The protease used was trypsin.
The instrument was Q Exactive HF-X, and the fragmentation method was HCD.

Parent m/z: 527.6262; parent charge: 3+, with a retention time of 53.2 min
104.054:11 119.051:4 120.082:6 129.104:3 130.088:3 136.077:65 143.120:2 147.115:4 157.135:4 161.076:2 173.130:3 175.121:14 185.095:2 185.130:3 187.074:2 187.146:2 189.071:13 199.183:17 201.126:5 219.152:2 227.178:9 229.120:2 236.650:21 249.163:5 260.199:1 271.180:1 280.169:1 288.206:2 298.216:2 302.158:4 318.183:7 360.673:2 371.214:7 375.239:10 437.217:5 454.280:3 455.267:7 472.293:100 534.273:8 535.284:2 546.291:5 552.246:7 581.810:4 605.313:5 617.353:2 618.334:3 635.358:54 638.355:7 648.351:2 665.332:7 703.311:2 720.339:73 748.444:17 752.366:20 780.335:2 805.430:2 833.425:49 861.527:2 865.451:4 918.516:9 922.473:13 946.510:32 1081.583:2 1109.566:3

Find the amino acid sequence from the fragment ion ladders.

The precursor at m/z 527.6262 with charge 3+ has a neutral mass of 1579.857 Da.

y ladder from the C-terminus, baseline water + proton = 19.018:
y1 175.121: +156.103 = R
y2 288.206: +113.085 = L/I
y3 375.239: +87.033 = S
y4 472.293: +97.054 = P
y5 635.358: +163.065 = Y
y6 748.444: +113.086 = L/I
y7 861.527: +113.083 = L/I
Gap between the last y ion and the whole peptide (MH+): 719.34 = a gap, left open

b ladder (N-terminus first), start = proton (1.007):
b ion 534.273: +533.266 = a gap, left open
b ion 605.313: +71.040 = A
b ion 720.339: +115.026 = D
b ion 833.425: +113.086 = L/I
b ion 946.510: +113.085 = L/I
b ion 1109.566: +163.056 = Y

These singly charged ions give only part of the sequence: <533.266>ADLLYPSLR. I and L are not distinguished.

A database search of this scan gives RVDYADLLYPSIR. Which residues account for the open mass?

RVDY accounts for the 533.266 gap (calc. 533.260).
Calculated mass 1579.836 Da; observed 1579.857 Da.

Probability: 99%
Fragment matches: [(472.293, "y4"), (720.339, "b6"), (136.077, "Imm-Y"), (635.358, "y5"), (833.425, "b7"), (946.510, "b8"), (236.650, "y4^2+"), (748.444, "y6"), (199.183, "int. LL-28"), (175.121, "y1"), (375.239, "y3"), (227.178, "int. LL"), (918.516, "a8"), (534.273, "b4"), (455.267, "y4-17"), (318.183, "y5^2+"), (120.082, "b2-17^2+"), (605.313, "b5"), (201.126, "int. SI"), (546.291, "b9-18^2+"), (173.130, "int. SI-28"), (618.334, "y5-17"), (1109.566, "b9"), (454.280, "y4-18"), (1081.583, "a9"), (288.206, "y2"), (185.095, "int. PS"), (861.527, "y7"), (805.430, "a7"), (703.311, "b6-17"), (229.120, "int. DL"), (360.673, "b6^2+"), (617.353, "y5-18"), (187.074, "int. AD"), (271.180, "y2-17")]
Probably mixed in: MGLSLDFDR, charge 2, m/z 527.26; its peaks: b2 189.071, b3 302.158, y3 437.217, y4 552.246, y5 665.332, y6 752.366, y7 865.451, y8 922.473